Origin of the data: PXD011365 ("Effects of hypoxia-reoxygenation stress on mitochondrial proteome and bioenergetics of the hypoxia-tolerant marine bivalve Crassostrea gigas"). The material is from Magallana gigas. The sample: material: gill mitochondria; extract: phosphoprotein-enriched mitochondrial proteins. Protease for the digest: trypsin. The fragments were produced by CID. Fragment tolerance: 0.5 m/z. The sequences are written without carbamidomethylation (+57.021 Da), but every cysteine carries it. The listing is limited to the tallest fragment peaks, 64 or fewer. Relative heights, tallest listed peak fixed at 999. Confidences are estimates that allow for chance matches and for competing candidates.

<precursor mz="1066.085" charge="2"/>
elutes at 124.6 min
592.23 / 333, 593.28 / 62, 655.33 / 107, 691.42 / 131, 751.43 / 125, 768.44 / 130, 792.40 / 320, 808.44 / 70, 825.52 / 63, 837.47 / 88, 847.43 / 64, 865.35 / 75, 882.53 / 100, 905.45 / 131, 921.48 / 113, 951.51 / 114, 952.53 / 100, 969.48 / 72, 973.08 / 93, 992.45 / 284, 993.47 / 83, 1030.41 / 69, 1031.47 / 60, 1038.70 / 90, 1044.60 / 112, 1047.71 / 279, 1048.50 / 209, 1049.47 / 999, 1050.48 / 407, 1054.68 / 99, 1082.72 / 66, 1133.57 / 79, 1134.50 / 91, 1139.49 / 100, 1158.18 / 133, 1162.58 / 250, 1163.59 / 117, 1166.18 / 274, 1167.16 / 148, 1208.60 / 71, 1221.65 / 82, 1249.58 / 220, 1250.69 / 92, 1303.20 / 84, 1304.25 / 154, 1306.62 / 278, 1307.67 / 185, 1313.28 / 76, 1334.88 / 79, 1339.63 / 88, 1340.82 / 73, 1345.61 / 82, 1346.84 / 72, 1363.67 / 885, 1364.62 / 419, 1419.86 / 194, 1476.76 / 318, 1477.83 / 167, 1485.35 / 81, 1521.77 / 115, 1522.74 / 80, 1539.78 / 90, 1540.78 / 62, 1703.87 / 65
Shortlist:
#1 VQVTNLLGGSIGSLTVTADSAK - 99%
PTMs: none; Elemental formula: C91H159N25O33; Cleavages seen: 12 of 21; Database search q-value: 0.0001; Precursor neutral mass: 2130.155 Da
Labelled peaks: [(592.23, "y6"), (593.28, "y6 isotope"), (655.33, "b6"), (691.42, "y7"), (751.43, "b7-NH3"), (768.44, "b7"), (792.40, "y8"), (808.44, "b8-NH3"), (825.52, "b8"), (865.35, "b9-NH3"), (882.53, "b9"), (905.45, "y9"), (951.51, "b10-H2O"), (969.48, "b10"), (992.45, "y10"), (993.47, "y10 isotope"), (1049.47, "y11"), (1050.48, "y11 isotope"), (1082.72, "b11"), (1139.49, "b12"), (1162.58, "y12"), (1163.59, "y12 isotope"), (1208.60, "b13-H2O"), (1249.58, "y13"), (1250.69, "y13 isotope"), (1306.62, "y14"), (1307.67, "y14 isotope"), (1339.63, "b14"), (1340.82, "b14 isotope"), (1345.61, "y15-H2O"), (1363.67, "y15"), (1364.62, "y15 isotope"), (1476.76, "y16"), (1477.83, "y16 isotope"), (1521.77, "b16-H2O"), (1522.74, "b16-H2O isotope"), (1539.78, "b16"), (1540.78, "b16 isotope"), (1703.87, "y18")]